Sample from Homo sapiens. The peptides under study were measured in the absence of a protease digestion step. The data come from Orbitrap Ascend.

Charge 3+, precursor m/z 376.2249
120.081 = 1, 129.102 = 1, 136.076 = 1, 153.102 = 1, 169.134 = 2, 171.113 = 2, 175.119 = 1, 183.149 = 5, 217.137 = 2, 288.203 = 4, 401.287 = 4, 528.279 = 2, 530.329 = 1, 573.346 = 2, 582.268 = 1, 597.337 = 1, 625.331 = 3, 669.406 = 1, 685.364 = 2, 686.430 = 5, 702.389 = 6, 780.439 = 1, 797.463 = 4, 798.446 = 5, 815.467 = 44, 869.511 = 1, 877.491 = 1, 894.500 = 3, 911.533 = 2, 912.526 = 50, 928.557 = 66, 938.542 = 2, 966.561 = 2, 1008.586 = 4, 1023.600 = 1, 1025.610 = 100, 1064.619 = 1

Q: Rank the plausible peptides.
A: {"TPIEREIRL": 0.99}

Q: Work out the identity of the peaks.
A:
  171.11 a2
  288.20 y2
  401.29 y3
  528.28 internal-IERE
  530.33 y4
  597.34 b5
  625.33 internal-PIERE
  669.41 y5-NH3
  686.43 y5
  797.46 y6-H2O
  798.45 y6-NH3
  815.47 y6
  911.53 y7-NH3
  928.56 y7
  1008.59 y8-NH3
  1025.61 y8